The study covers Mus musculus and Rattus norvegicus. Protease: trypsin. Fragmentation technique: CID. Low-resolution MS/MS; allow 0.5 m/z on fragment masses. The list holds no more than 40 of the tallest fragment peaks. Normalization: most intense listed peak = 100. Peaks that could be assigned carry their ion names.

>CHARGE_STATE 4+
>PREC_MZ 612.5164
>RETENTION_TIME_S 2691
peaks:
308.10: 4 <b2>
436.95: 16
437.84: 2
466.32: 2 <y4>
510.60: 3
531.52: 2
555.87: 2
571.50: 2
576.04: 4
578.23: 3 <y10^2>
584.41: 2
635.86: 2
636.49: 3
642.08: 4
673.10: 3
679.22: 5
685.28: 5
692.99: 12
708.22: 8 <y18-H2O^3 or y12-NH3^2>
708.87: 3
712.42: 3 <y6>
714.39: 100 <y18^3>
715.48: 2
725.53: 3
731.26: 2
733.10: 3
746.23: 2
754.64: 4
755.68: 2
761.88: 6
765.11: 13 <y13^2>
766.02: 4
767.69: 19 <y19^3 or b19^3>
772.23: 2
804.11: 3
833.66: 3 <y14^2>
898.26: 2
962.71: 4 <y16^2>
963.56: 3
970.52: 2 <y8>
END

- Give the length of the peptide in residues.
  Number of residues: 20.

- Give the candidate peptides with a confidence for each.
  {"FC[Carbamidomethyl]SEEEHPM[Oxidation]EGKEEFVATFK": "very strong, 99%"}

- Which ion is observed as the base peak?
  m/z 714.39 is assigned as y18^3, that is, the last 18 residues (SEEEHPMEGKEEFVATFK), charge 3+.